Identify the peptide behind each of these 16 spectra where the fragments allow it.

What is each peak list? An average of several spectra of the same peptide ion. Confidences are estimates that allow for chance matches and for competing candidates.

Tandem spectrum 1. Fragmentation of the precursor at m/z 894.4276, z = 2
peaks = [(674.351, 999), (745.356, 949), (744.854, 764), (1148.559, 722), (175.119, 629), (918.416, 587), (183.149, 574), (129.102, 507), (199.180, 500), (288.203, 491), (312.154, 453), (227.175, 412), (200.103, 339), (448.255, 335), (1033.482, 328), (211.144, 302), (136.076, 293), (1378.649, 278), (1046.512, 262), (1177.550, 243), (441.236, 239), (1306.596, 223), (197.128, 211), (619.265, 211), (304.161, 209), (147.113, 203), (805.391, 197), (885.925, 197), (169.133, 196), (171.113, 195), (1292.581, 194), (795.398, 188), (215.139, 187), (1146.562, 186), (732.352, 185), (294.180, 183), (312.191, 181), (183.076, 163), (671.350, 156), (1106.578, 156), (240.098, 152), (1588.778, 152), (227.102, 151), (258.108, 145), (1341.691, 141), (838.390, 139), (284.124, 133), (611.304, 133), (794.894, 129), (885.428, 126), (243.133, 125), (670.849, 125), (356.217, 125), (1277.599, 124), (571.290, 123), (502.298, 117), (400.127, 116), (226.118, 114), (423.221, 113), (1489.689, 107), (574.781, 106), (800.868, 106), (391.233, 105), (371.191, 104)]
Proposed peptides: {"LGEPVDMKGEIGEEER": "99%"}
Assigned peaks: 171.113 b2 | 175.119 y1 | 284.124 int(GEP) | 304.161 y2 | 312.154 int(PVD) | 571.290 int(PVDMK) | 611.304 b6 | 619.265 y5 | 732.352 y6 | 744.854 y13^2 | 745.356 y13^2 13C | 800.868 y14-NH3^2 | 885.428 parent-H2O^2 | 885.925 parent-H2O^2 13C | 918.416 y8 | 1046.512 y9 | 1177.550 y10 | 1292.581 y11

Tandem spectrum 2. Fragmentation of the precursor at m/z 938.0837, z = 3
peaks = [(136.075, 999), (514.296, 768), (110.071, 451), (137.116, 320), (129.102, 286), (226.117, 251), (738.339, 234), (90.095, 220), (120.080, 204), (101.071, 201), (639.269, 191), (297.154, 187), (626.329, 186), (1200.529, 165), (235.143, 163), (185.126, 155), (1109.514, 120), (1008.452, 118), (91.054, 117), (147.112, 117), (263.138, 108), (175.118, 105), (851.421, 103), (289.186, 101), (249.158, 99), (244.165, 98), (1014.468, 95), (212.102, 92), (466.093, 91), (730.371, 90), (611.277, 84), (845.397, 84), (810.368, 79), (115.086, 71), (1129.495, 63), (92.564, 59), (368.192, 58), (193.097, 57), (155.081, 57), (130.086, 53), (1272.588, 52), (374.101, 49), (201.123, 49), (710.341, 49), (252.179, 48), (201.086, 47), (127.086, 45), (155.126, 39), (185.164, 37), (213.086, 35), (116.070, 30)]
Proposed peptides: {"LDDTGHVINSGYQTCAEYDTDPQAAK": "90%"}
Assigned peaks: 101.071 imm(Q) | 110.071 imm(H) | 129.102 y1-H2O | 130.086 y1-NH3 | 136.075 imm(Y) | 147.112 y1 | 201.086 int(AE) | 201.123 a2 | 213.086 int(DP) | 226.117 int(PQ) | 289.186 y3 | 297.154 int(PQA) | 368.192 int(PQAA) | 514.296 y5 | 611.277 a6 | 639.269 b6 | 710.341 a7 | 730.371 y7 | 738.339 b7 | 845.397 y8 | 851.421 b8 | 1008.452 y9 | 1109.514 b11 | 1272.588 b12

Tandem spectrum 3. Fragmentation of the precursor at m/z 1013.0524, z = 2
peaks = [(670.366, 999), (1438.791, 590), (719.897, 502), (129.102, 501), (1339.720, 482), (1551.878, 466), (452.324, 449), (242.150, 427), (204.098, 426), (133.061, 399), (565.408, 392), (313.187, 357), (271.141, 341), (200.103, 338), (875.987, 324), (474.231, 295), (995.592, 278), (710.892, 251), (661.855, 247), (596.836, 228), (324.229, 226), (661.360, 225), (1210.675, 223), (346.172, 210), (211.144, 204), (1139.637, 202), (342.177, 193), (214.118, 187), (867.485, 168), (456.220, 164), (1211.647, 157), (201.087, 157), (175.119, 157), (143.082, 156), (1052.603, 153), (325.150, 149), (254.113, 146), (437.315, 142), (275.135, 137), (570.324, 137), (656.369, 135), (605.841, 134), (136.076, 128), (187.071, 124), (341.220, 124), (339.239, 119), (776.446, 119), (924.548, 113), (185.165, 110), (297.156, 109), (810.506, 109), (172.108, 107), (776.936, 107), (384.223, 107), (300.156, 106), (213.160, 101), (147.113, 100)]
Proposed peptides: {"KPLIISGTNAGSAEVIQAAAN": "99%"}
Assigned peaks: 133.061 y1 | 143.082 int(AA) | 172.108 int(QA-CO) | 185.165 int(VI-CO) | 187.071 y2-NH3 | 200.103 int(QA) | 201.087 int(AE) | 204.098 y2 | 211.144 int(PL) | 213.160 int(VI) | 214.118 int(AAA) | 242.150 int(IQ) | 271.141 int(QAA) | 275.135 y3 | 300.156 int(AEV) | 313.187 int(IQA) | 324.229 int(PLI) | 339.239 b3 | 341.220 int(VIQ) | 342.177 int(QAAA) | 346.172 y4 | 384.223 int(IQAA) | 437.315 int(PLII) | 452.324 b4 | 474.231 y5 | 565.408 b5 | 570.324 b12^2 | 596.836 b13-H2O^2 | 605.841 b13^2 | 661.360 b14-H2O^2 | 661.855 b14-NH3^2 | 670.366 b14^2 | 710.892 b15-H2O^2 | 719.897 b15^2 | 776.446 b16^2 | 776.936 b16^2 13C | 810.506 b8 | 867.485 b18-NH3^2 | 875.987 b18^2 | 924.548 b9 | 995.592 b10 | 1052.603 b11 | 1139.637 b12 | 1210.675 b13 | 1339.720 b14 | 1438.791 b15 | 1551.878 b16

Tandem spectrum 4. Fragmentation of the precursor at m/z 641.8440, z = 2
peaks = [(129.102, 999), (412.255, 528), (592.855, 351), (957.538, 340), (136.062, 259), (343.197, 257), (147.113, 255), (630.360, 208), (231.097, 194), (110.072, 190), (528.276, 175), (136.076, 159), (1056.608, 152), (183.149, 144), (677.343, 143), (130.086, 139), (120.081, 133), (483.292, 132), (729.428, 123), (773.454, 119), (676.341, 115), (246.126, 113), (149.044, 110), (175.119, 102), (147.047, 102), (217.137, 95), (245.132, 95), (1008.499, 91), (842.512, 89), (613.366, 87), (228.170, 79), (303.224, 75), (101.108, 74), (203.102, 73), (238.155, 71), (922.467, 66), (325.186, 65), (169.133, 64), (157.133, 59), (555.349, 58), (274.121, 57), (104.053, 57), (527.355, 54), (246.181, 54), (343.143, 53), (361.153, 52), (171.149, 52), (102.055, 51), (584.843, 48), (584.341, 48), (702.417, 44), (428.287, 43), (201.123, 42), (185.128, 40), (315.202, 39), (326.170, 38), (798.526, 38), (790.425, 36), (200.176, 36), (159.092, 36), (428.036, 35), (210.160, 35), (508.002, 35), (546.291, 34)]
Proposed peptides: {"KVDLVFAPS(ph)VK": "99%"}
Assigned peaks: 101.108 a1 | 120.081 imm(F) | 129.102 y1-H2O | 130.086 y1-NH3 | 147.113 y1 | 200.176 a2 | 210.160 b2-H2O | 228.170 b2 | 246.181 y2 | 315.202 a3 | 325.186 b3-H2O | 326.170 b3-NH3 | 343.197 b3 | 412.255 y4-H3PO4 | 483.292 y5-H3PO4 | 527.355 a5 | 555.349 b5 | 592.855 parent-H3PO4^2 | 630.360 y6-H3PO4 | 702.417 b6 | 729.428 y7-H3PO4 | 773.454 b7 | 842.512 y8-H3PO4 | 957.538 y9-H3PO4 | 1056.608 y10-H3PO4

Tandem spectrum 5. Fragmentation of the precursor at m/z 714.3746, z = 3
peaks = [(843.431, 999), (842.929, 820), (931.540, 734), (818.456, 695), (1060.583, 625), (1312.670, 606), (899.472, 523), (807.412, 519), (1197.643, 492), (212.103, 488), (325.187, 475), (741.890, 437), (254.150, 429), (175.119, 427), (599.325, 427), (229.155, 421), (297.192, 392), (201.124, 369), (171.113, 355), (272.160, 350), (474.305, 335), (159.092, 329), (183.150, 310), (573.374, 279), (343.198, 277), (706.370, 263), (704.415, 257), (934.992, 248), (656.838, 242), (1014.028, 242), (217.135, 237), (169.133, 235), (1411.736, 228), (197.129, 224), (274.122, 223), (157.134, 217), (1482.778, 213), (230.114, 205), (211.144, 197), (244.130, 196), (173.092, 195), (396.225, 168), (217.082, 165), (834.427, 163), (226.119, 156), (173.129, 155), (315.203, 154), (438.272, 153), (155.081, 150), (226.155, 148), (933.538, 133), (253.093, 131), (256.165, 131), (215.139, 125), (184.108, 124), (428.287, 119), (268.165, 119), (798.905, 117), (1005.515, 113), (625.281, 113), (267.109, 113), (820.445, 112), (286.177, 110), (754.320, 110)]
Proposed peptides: {"LGTALAMAVDHEIN(deam)MVSLVR": "90%"}
Assigned peaks: 171.113 b2 | 175.119 y1 | 212.103 int(GTA-H2O) | 230.114 int(GTA) | 254.150 b3-H2O | 256.165 int(ALA) | 268.165 int(TAL-H2O) | 272.160 b3 | 274.122 int(AMA) | 286.177 int(TAL) | 315.203 a4 | 325.187 b4-H2O | 343.198 b4 | 438.272 b5-H2O | 474.305 y4 | 573.374 y5 | 704.415 y6 | 798.905 y14-H2O^2 | 843.431 y15^2 | 1005.515 y19-H2O^2

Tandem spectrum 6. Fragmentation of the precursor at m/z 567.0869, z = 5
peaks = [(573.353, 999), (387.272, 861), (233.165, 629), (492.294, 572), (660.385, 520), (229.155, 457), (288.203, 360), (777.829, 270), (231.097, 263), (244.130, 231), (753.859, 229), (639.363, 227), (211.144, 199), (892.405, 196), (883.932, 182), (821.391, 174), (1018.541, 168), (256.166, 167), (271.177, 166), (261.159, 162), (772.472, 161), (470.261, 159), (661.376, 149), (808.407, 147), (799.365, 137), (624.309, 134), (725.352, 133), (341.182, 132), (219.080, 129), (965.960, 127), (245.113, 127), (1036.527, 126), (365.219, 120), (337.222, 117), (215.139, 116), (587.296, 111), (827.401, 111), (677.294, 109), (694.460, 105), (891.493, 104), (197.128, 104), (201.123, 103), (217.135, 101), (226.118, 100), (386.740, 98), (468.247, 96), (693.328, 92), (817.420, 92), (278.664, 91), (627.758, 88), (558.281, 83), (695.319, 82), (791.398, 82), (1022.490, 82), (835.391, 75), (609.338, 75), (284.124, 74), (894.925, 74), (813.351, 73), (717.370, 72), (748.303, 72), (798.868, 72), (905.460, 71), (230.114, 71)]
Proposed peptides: {"LFGYSHIDHLIHFEGYNQSWVIR": "90%"}
Assigned peaks: 233.165 a2 | 261.159 b2 | 271.177 y2-NH3 | 278.664 y4-NH3^2 | 288.203 y2 | 387.272 y3 | 573.353 y4 | 660.385 y5 | 717.370 b12^2 | 883.932 b15^2 | 1022.490 b17^2

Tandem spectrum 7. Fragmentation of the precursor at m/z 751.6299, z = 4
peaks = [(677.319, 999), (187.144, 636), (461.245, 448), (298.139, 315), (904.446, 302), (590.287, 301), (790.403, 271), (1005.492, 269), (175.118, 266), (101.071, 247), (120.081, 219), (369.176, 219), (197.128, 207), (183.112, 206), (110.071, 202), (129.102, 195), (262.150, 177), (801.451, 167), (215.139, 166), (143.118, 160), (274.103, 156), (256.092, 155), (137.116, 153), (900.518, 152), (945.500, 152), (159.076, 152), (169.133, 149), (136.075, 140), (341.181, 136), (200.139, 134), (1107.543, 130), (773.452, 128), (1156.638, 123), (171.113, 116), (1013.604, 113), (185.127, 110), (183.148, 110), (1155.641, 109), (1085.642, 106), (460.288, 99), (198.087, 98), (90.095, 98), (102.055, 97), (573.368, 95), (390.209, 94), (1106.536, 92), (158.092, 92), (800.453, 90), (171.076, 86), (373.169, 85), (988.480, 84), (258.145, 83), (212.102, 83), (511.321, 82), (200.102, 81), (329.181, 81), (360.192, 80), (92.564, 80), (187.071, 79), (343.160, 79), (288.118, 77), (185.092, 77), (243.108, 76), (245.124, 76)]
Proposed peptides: {"LGAIQNRLDSAVTN(deam)LN(deam)NTTTNLSEAQSR": "15%", "LGAIQNRLDSAVTN(deam)LNN(deam)TTTNLSEAQSR": "15%", "LGAIQN(deam)RLDSAVTN(deam)LNNTTTNLSEAQSR": "15%", "LGAIQN(deam)RLDSAVTNLN(deam)NTTTNLSEAQSR": "15%", "none of these": "40%"}
Positional isomers that this scan does not fully resolve.
Assigned peaks (first sequence): 101.071 imm(Q) | 102.055 imm(E) | 143.118 a2 | 158.092 y1-NH3 | 171.113 b2 | 175.118 y1 | 245.124 y2-NH3 | 256.092 int(DSA-H2O) | 258.145 int(SAV) | 262.150 y2 | 274.103 int(DSA) | 288.118 int(SEA) | 329.181 int(TNL) | 343.160 int(LN(deam)N) | 373.169 int(DSAV) | 390.209 y3 | 461.245 y4 | 590.287 y5 | 677.319 y6 | 790.403 y7 | 904.446 y8 | 1005.492 y9 | 1106.536 y10 | 1107.543 b21^2

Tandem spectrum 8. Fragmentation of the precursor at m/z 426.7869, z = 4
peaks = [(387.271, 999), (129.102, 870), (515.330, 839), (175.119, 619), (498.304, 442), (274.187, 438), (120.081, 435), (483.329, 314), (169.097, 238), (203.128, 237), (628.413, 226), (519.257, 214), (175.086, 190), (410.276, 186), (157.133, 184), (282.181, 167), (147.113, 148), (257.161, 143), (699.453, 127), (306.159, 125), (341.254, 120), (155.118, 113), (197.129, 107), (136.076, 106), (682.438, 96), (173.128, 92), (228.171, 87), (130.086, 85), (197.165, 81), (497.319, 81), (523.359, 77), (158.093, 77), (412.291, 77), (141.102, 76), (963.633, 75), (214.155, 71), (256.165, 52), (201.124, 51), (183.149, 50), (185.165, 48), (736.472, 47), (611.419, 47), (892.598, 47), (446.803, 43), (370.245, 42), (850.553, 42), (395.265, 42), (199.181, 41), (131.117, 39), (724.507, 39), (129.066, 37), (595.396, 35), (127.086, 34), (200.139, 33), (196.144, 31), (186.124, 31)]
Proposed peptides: {"KVLAAKPAIIALQIVR": "99%"}
Assigned peaks: 141.102 int(PA-CO) | 158.093 y1-NH3 | 169.097 int(PA) | 175.119 y1 | 200.139 int(AK) | 228.171 b2 | 256.165 int(LAA) | 257.161 y2-NH3 | 274.187 y2 | 282.181 int(PAI) | 341.254 b3 | 370.245 y3-NH3 | 387.271 y3 | 395.265 b4-NH3 | 410.276 int(KPAI) | 412.291 b4 | 446.803 b9^2 | 483.329 b5 | 497.319 y4-H2O | 498.304 y4-NH3 | 515.330 y4 | 611.419 b6 | 628.413 y5 | 682.438 y13^2 | 699.453 y6 | 892.598 b9

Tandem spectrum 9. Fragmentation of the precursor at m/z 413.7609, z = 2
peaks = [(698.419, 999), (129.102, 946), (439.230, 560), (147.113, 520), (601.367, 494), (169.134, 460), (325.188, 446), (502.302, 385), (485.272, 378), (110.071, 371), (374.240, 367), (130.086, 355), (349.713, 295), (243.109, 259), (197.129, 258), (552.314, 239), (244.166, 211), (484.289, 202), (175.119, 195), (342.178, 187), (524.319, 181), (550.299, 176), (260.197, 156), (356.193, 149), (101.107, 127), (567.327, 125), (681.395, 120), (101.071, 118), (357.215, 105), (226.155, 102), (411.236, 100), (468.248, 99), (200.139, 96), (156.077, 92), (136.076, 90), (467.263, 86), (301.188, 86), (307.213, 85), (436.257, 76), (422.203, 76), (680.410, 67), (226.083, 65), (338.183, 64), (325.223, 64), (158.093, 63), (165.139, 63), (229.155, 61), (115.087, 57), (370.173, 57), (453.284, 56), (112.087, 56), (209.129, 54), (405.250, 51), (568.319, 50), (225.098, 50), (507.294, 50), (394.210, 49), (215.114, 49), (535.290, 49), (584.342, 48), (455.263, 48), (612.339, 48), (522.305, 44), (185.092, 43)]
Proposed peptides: {"KPVQNLK": "99%"}
Assigned peaks: 101.071 imm(Q) | 101.107 a1 | 129.102 y1-H2O | 130.086 y1-NH3 | 147.113 y1 | 169.134 int(PV-CO) | 197.129 int(PV) | 209.129 b2-NH3 | 215.114 int(QN-CO) | 226.155 b2 | 243.109 int(QN) | 260.197 y2 | 301.188 y5^2 | 307.213 b3-H2O | 325.188 int(PVQ) | 325.223 b3 | 342.178 int(VQN) | 349.713 y6^2 | 356.193 int(QNL) | 357.215 y3-NH3 | 374.240 y3 | 405.250 parent-NH3^2 | 436.257 b4-NH3 | 439.230 int(PVQN) | 453.284 b4 | 455.263 int(VQNL) | 484.289 y4-H2O | 485.272 y4-NH3 | 502.302 y4 | 550.299 b5-NH3 | 552.314 int(PVQNL) | 567.327 b5 | 584.342 y5-NH3 | 601.367 y5 | 680.410 b6 | 681.395 y6-NH3 | 698.419 y6

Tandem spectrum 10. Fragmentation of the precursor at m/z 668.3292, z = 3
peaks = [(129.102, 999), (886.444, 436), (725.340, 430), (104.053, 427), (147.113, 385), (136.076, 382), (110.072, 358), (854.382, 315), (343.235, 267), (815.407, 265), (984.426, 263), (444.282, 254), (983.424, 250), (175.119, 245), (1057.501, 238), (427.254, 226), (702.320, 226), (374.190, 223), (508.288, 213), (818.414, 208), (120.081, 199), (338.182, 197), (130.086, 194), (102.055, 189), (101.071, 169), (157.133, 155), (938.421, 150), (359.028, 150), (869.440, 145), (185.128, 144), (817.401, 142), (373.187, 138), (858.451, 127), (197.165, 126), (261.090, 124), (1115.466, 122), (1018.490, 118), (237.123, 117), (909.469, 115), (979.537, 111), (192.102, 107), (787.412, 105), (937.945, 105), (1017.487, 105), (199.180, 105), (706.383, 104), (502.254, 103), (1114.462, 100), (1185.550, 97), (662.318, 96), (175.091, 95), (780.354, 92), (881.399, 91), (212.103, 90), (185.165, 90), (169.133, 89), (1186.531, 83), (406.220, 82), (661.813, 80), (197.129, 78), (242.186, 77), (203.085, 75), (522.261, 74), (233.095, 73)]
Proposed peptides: {"KLEFYHQGMYFDTPVK": "99%"}
Assigned peaks: 101.071 imm(Q) | 102.055 imm(E) | 104.053 imm(M) | 110.072 imm(H) | 120.081 imm(F) | 129.102 y1-H2O | 130.086 y1-NH3 | 136.076 imm(Y) | 147.113 y1 | 242.186 b2 | 343.235 y3 | 427.254 y4-NH3 | 444.282 y4 | 502.254 b8^2 | 661.813 y11^2 | 662.318 y11^2 13C | 706.383 y6 | 780.354 b12^2 | 818.414 b6 | 869.440 y7 | 881.399 y14^2 | 937.945 y15^2 | 1057.501 y9 | 1185.550 y10

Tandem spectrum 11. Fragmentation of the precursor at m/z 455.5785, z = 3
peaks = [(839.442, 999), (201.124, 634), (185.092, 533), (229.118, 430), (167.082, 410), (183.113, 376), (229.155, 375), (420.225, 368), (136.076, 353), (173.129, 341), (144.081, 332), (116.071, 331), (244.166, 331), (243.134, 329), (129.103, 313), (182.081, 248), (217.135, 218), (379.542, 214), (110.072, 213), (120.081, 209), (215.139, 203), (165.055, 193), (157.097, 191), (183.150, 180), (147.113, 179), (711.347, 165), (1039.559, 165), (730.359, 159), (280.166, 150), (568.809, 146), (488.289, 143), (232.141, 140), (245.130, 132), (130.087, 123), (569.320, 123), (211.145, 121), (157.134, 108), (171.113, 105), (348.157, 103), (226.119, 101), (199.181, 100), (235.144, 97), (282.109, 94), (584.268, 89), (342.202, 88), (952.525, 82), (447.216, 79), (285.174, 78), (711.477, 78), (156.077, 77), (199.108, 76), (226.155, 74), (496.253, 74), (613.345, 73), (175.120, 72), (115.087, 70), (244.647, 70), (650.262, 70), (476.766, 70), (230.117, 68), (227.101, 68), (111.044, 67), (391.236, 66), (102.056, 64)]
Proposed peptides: {"LDPSIPERYFK": "99%"}
Assigned peaks: 102.056 imm(E) | 120.081 imm(F) | 129.103 y1-H2O | 130.087 y1-NH3 | 136.076 imm(Y) | 147.113 y1 | 201.124 a2 | 229.118 b2 | 230.117 b2 13C | 379.542 y9^3 | 420.225 y6^2 | 476.766 y7^2 | 568.809 y9^2 | 569.320 y9^2 13C | 613.345 y4 | 839.442 y6 | 952.525 y7 | 1039.559 y8

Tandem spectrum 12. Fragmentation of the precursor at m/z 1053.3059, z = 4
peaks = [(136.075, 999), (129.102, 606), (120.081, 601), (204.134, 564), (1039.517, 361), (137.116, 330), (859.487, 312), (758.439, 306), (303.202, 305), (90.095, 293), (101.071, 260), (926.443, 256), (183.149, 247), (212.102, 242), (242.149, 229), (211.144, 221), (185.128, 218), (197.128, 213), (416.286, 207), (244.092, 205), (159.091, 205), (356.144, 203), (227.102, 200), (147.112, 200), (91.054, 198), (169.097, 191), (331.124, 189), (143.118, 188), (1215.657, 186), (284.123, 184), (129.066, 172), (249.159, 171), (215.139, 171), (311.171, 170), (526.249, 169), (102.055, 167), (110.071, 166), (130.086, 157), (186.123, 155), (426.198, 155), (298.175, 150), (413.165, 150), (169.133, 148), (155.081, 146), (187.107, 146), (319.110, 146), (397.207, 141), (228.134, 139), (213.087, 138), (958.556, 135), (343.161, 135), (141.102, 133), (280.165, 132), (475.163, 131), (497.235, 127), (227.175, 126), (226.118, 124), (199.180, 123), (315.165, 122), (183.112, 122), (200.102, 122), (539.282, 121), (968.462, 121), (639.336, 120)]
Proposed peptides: {"LGPEEITADIPNVGEAALSKLDESGIVYIGAEVTGGDILVGK": "90%"}
Assigned peaks: 102.055 imm(E) | 129.102 y1-H2O | 130.086 y1-NH3 | 136.075 imm(Y) | 143.118 a2 | 147.112 y1 | 186.123 y2-H2O | 187.107 y2-NH3 | 204.134 y2 | 242.149 int(IGA) | 284.123 int(GPE) | 303.202 y3 | 311.171 int(PNV) | 315.165 int(VTGG) | 331.124 int(TGGD) | 343.161 int(GGDI) | 356.144 int(PEE) | 397.207 b4 | 413.165 int(GPEE) | 416.286 y4 | 497.235 int(PNVGE) | 526.249 b5 | 639.336 b6 | 758.439 y8 | 859.487 y9 | 926.443 b9 | 958.556 y10 | 1215.657 y13

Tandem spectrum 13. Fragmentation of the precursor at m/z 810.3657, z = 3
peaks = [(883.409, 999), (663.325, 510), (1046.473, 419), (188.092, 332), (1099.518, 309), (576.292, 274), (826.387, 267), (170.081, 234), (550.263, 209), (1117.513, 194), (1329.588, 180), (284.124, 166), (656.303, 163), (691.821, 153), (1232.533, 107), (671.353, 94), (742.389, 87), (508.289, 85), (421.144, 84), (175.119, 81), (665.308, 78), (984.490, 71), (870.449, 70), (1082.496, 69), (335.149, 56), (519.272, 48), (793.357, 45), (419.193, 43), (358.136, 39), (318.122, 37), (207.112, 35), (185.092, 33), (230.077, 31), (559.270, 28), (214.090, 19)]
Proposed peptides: {"KLEHYAQN(deam)DPDAYGYSGALC(cam)R": "99%"}
Assigned peaks: 175.119 y1 | 284.124 int(PDA) | 318.122 y2-NH3 | 335.149 y2 | 508.289 b4 | 519.272 y4 | 576.292 y5 | 663.325 y6 | 671.353 b5 | 742.389 b6 | 793.357 b14-H2O^2 | 826.387 y7 | 870.449 b7 | 883.409 y8 | 1046.473 y9 | 1082.496 b9-H2O | 1117.513 y10 | 1232.533 y11 | 1329.588 y12

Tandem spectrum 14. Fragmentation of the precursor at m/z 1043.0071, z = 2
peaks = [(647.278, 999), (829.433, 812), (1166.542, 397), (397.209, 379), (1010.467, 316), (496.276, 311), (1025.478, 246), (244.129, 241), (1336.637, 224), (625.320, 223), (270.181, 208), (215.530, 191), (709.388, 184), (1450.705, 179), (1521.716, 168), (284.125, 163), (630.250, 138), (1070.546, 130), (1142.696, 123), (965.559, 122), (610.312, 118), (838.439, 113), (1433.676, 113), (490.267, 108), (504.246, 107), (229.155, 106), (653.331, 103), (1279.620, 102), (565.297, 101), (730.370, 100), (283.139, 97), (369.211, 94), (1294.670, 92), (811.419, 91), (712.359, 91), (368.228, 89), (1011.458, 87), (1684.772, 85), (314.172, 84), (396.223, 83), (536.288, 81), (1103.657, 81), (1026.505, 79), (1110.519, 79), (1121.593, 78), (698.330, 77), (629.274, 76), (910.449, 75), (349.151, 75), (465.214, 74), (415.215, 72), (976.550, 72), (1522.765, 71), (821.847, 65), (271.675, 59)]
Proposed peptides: {"LGVMYANGLGVNQDYQQSK": "99%"}
Assigned peaks: 270.181 b3 | 349.151 int(YAN) | 465.214 int(VMYA) | 490.267 y4 | 653.331 y5 | 1010.467 y8 | 1011.458 y8 13C | 1166.542 y10 | 1279.620 y11 | 1336.637 y12 | 1433.676 y13-NH3 | 1450.705 y13 | 1521.716 y14 | 1684.772 y15

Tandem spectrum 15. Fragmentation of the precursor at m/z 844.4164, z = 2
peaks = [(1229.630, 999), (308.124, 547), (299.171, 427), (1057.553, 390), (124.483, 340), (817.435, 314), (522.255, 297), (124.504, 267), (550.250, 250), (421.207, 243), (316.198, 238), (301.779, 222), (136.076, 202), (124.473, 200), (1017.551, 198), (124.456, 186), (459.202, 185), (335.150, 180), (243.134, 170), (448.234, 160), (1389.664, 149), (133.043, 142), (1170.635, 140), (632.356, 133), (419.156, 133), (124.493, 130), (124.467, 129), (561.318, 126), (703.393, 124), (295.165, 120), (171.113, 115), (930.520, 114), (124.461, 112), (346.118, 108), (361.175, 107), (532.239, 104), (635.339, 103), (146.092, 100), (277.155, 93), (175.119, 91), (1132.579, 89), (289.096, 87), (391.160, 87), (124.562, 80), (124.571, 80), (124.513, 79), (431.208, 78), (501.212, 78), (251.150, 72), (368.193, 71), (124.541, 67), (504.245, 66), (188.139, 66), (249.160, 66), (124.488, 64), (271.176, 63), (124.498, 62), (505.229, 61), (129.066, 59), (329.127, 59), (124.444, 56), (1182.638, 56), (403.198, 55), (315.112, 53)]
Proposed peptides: {"LGQC(cam)PDSINAALIC(cam)R": "99%"}
Assigned peaks: 133.043 imm(C(cam)) | 171.113 b2 | 175.119 y1 | 271.176 a3 | 299.171 b3 | 335.150 y2 | 346.118 int(GQC(cam)) | 431.208 y3-NH3 | 448.234 y3 | 459.202 b4 | 561.318 y4 | 632.356 y5 | 703.393 y6 | 817.435 y7 | 930.520 y8 | 1017.551 y9 | 1132.579 y10 | 1229.630 y11 | 1389.664 y12

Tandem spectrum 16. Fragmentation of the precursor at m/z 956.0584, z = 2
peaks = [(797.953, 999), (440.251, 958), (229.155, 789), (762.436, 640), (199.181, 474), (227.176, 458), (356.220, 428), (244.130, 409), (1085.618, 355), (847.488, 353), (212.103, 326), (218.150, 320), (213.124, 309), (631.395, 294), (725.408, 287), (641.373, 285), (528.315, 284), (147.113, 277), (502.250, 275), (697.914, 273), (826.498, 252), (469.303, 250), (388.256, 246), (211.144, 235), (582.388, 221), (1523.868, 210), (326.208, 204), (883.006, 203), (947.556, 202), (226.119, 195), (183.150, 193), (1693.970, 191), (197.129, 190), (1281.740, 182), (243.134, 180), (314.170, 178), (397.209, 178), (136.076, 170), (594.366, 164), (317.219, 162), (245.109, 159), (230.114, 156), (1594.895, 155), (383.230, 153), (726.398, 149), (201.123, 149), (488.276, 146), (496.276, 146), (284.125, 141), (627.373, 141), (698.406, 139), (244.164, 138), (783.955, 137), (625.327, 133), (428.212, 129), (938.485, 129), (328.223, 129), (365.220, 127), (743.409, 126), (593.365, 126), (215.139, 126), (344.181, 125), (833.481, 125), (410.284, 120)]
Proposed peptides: {"KISNIREMLPVLEAVAK": "90%"}
Assigned peaks: 147.113 y1 | 201.123 y2-NH3 | 218.150 y2 | 314.170 int(LEA) | 317.219 y3 | 388.256 y4 | 641.373 b11^2 | 697.914 b12^2 | 698.406 b12^2 13C | 762.436 b13^2 | 797.953 b14^2 | 826.498 y8 | 847.488 b15^2 | 883.006 b16^2 | 1085.618 b9 | 1281.740 b11 | 1523.868 b13 | 1594.895 b14 | 1693.970 b15

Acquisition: The biological source of the sample is Escherichia coli. The technique used to fragment the peptides was HCD.